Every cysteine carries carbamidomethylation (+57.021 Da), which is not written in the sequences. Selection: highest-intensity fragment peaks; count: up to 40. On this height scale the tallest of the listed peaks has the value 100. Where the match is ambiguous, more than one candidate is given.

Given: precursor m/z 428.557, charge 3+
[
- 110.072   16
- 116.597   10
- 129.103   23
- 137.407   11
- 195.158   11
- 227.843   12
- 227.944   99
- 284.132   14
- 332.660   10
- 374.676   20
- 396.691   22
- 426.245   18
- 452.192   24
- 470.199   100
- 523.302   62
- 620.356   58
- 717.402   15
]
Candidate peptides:
1) HSSSAPPPPPPGR (confidence 90%)
PTMs: none; Matched intensity: 61%; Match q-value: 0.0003; Measured neutral mass: 1282.649 Da; Stretches of unproven order: H1-A5, P10-R13
Peak assignments: 470.199 (b5), 523.302 (y5), 620.356 (y6), 452.192 (b5-H2O), 426.245 (y4), 110.072 (H immonium), 717.402 (y7), 284.132 (b6^2), 332.660 (b7^2)

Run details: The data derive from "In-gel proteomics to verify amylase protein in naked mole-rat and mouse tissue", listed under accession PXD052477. Organisms in this study: Mus musculus and Heterocephalus glaber. Digestion: trypsin. The spectra come from Orbitrap Exploris 480, and fragmentation was by HCD.